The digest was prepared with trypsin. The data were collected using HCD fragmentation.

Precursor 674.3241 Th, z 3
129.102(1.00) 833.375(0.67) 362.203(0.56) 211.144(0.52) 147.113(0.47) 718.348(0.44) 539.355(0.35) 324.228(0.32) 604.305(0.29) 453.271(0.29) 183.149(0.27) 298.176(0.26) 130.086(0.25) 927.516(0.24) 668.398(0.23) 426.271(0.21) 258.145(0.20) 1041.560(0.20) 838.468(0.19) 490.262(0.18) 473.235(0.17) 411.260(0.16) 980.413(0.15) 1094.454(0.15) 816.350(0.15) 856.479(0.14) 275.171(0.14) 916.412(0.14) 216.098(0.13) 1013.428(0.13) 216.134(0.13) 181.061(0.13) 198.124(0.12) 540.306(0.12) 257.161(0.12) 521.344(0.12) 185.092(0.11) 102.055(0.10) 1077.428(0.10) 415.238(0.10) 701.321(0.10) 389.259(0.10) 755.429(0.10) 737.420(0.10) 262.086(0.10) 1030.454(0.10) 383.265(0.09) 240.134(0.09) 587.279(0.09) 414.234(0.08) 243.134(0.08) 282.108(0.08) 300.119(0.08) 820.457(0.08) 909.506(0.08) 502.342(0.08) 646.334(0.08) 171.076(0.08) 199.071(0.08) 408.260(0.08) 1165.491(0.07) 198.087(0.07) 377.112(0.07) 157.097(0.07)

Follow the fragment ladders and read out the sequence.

The precursor's neutral mass is 2019.950 Da, given m/z 674.3241 and charge 3+.

From the C-terminus, the y series, with water plus one proton (19.018) as its origin:
y1 147.113: +128.095 = K
y2 275.171: +128.058 = Q
y3 362.203: +87.032 = S
y4 490.262: +128.059 = Q
y5 604.305: +114.043 = N
y6 718.348: +114.043 = N
y7 833.375: +115.027 = D
y8 980.413: +147.038 = M(+15.99)
y9 1094.454: +114.041 = N
y10 1165.491: +71.037 = A
What is left from the last y ion to MH+: 855.47 = a gap of unknown composition

The b-ion series, read from the N-terminus, with a start of 1.007 (one proton):
b2 216.134: +215.127 = tentatively K + S, order unknown
b4 426.271: +210.137 = tentatively L/I + P, order unknown
b5 539.355: +113.084 = L/I
b6 668.398: +129.043 = E
b7 755.429: +87.031 = S
b8 856.479: +101.050 = T
b9 927.516: +71.037 = A
b10 1041.560: +114.044 = N

Putting the steps together: {215.127}{210.137}LESTANM(ox)DNNQSQK. This is not a full sequence. L is written for L/I.

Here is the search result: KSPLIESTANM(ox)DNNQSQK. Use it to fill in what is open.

KS accounts for the 215.127 gap (calc. 215.127).
PL accounts for the 210.137 gap (calc. 210.137).
Its calculated mass is 2019.953 Da, and the precursor gives 2019.950.

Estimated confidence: 99%
Explained peaks: 129.102 y1-H2O, 833.375 y7, 362.203 y3, 211.144 internal-PL, 147.113 y1, 718.348 y6, 539.355 b5, 324.228 internal-PLI, 604.305 y5, 453.271 internal-PLIE, 183.149 internal-PL-CO, 298.176 internal-SPL, 130.086 y1-NH3, 927.516 b9, 668.398 b6, 426.271 b4, 258.145 y2-NH3, 1041.560 b10, 838.468 b8-H2O, 490.262 y4, 473.235 y4-NH3, 411.260 internal-SPLI, 980.413 y8, 1094.454 y9, 816.350 y7-NH3, 856.479 b8, 275.171 y2, 916.412 y8-CH4SO, 216.098 internal-QS, 216.134 b2, 198.124 b2-H2O, 540.306 internal-PLIES, 257.161 y2-H2O, 521.344 b5-H2O, 185.092 internal-SP, 102.055 imm E, 1077.428 y9-NH3, 701.321 y6-NH3, 755.429 b7, 737.420 b7-H2O, 262.086 internal-NM(ox), 1030.454 y9-CH4SO, 587.279 y5-NH3, 243.134 internal-IE, 909.506 b9-H2O, 408.260 b4-H2O, 1165.491 y10, 198.087 internal-QS-H2O, 377.112 internal-NM(ox)D, 157.097 b3++